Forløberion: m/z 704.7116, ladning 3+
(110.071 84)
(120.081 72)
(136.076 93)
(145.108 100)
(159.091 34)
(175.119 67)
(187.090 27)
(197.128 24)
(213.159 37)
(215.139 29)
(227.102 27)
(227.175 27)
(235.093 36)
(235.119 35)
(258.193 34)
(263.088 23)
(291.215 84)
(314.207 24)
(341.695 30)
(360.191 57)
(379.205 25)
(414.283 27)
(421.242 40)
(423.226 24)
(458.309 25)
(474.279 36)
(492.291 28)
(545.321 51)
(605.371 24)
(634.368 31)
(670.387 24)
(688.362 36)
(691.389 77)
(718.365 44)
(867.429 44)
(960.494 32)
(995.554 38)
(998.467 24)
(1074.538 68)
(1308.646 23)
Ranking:
1. [iTRAQ4plex]-IFSAAGLPHNEIAAQIC[Carbamidomethyl]R (99%)
Precursor mass error: +2.9 ppm | Explained intensity: 45% | Cleavages seen: 9 of 17 | Order taken from the database: F2-S3, P8-H9, E11-I12, A13-C17
Fragment matches: 175.119 -> y1; 718.365 -> y6; 960.494 -> y8; 1074.538 -> y9; 1308.646 -> y11; 258.193 -> b1; 492.291 -> b3; 634.368 -> b5; 691.389 -> b6; 474.279 -> b3-H2O; 545.321 -> b4-H2O; 110.071 -> imm(H); 120.081 -> imm(F); 145.108 -> whole tag

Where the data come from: Source species: Mus musculus. Experimental condition: material: sperm; itraq mix: Cmtm4 knockout and wild type. Enzyme: trypsin. MS used: Q Exactive.